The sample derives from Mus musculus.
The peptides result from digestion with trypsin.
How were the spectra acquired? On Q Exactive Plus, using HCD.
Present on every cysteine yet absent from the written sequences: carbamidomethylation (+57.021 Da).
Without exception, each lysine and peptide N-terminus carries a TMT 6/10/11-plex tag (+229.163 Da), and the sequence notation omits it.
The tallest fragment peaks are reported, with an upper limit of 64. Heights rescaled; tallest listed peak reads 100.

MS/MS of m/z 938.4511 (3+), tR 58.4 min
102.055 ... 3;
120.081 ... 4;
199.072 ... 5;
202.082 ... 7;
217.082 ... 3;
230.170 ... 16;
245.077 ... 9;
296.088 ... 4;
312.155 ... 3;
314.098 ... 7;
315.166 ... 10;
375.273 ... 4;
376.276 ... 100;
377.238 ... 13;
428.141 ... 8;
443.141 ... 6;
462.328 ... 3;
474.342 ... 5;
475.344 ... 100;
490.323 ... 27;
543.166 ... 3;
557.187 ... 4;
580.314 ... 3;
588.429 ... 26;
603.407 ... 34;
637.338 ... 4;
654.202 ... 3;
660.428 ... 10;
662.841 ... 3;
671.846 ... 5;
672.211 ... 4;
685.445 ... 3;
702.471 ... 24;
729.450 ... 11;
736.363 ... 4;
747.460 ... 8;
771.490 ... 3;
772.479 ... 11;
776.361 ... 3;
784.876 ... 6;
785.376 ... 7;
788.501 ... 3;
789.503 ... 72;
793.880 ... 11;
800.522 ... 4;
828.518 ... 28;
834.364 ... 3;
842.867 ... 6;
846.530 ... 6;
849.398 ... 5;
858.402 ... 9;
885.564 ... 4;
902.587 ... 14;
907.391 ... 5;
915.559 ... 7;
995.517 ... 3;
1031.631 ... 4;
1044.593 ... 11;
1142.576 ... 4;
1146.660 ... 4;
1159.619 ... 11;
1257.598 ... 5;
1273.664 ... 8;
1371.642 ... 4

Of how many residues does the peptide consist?
Its length is 20 residues.

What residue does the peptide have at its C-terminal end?
Lysine, K.

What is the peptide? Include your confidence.
1) FIIGSVS[+79.9663]EDNS[+79.9663]EDEISNLVK | 0.98

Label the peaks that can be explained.
376.276 y1; 475.344 y2; 588.429 y3; 702.471 y4; 789.503 y5; 902.587 y6; 1031.631 y7; 1146.660 y8; 377.238 b1; 490.323 b2; 603.407 b3; 660.428 b4; 747.460 b5; 846.530 b6; 1142.576 b8; 1257.598 b9; 1371.642 b10; 685.445 y4-NH3; 771.490 y5-H2O; 772.479 y5-NH3; 885.564 y6-NH3; 729.450 b5-H2O; 828.518 b6-H2O; 915.559 b7-H3PO4; 995.517 b7-H2O; 1044.593 b8-H3PO4; 1159.619 b9-H3PO4; 1273.664 b10-H3PO4; 462.328 a2; 202.082 SN internal; 217.082 ED-CO internal; 245.077 ED internal; 315.166 ISN internal; 102.055 Imm-E; 120.081 Imm-F; 230.170 whole tag

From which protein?
Acetyl-CoA carboxylase 1 (Acaca, Q5SWU9), residues 19 to 38.